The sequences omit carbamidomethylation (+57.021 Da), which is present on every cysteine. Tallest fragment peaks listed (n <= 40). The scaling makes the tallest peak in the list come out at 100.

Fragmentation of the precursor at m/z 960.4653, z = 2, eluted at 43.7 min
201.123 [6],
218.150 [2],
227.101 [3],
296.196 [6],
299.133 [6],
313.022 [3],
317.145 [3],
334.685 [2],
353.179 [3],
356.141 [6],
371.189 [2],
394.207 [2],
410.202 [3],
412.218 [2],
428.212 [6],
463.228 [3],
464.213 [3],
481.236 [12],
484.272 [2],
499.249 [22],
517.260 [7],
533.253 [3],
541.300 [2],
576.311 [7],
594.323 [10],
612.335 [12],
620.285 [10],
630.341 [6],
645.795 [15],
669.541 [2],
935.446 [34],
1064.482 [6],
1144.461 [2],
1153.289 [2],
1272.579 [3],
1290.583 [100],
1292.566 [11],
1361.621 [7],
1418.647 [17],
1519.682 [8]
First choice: LSLSTGAPQ[Deamidated]EPAFSGEEAK 99%
Modifications: deamidation on Q9
Theoretical neutral mass: 1918.9160 Da
Error: +0.0 ppm
Backbone bonds with an ion: 10 of 18
Source protein: Lysine-specific demethylase 4B (KDM4B, O94953)
Organism: Homo sapiens
Precursor neutral mass: 1918.916 Da
Residues the ladder does not order: L1-S2, L3-S4, P8-Q9, P11-F13, G15-E17, A18-K19
Explained peaks:
201.123 [6] [b2],
218.150 [2] [y2],
227.101 [3] [int(PQ[Deamidated])],
296.196 [6] [b3-H2O],
299.133 [6] [none],
313.022 [3] [none],
317.145 [3] [int(STGA)],
334.685 [2] [none],
353.179 [3] [none],
356.141 [6] [int(PQ[Deamidated]E)],
371.189 [2] [none],
394.207 [2] [none],
410.202 [3] [none],
412.218 [2] [none],
428.212 [6] [none],
463.228 [3] [none],
464.213 [3] [none],
481.236 [12] [none],
484.272 [2] [b5-H2O],
499.249 [22] [none],
517.260 [7] [none],
533.253 [3] [y5],
541.300 [2] [b6-H2O],
576.311 [7] [none],
594.323 [10] [none],
612.335 [12] [b7-H2O],
620.285 [10] [y6],
630.341 [6] [b7],
645.795 [15] [y12²⁺],
669.541 [2] [none],
935.446 [34] [y9],
1064.482 [6] [y10],
1144.461 [2] [none],
1153.289 [2] [none],
1272.579 [3] [y12-H2O],
1290.583 [100] [y12],
1292.566 [11] [none],
1361.621 [7] [y13],
1418.647 [17] [y14],
1519.682 [8] [y15]

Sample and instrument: Organism of origin: Homo sapiens. Digest: trypsin. MS2 fragmentation method: HCD.